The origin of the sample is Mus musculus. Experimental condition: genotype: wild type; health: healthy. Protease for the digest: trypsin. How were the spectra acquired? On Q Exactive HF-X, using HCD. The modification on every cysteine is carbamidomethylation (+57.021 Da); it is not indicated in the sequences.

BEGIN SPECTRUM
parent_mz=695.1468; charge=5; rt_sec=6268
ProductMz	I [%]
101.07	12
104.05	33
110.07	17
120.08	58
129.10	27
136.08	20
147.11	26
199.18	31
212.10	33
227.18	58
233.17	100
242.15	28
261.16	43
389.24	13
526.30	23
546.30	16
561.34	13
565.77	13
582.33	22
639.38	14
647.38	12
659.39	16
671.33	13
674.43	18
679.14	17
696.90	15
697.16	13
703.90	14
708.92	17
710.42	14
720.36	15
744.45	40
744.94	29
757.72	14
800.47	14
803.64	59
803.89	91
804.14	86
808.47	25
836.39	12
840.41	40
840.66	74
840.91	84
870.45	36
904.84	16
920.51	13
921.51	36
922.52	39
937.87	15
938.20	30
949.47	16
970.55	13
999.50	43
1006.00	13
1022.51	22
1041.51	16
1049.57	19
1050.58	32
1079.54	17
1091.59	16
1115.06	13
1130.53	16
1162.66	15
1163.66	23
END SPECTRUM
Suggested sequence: IFLQDIKKPDRDDWESGLNAMECALHLEK (0.90)
Mods: only the fixed ones | Precursor mass error: +0.4 ppm | Bonds covered: 11 of 28 | Protein: Ferritin heavy chain (Fth1, P09528) | Protein's organism: Mus musculus | Measured neutral mass: 3470.698 Da
Explained peaks: 101.07 imm. Q | 104.05 imm. M | 110.07 imm. H | 120.08 imm. F | 129.10 y1-18 | 147.11 y1 | 233.17 a2 | 261.16 b2 | 389.24 y3 | 526.30 y4 | 565.77 y9^2+ | 639.38 y5 | 710.42 y6 | 757.72 b19^3+ | 870.45 y7 | 999.50 y8 | 1022.51 b17^2+ | 1130.53 y9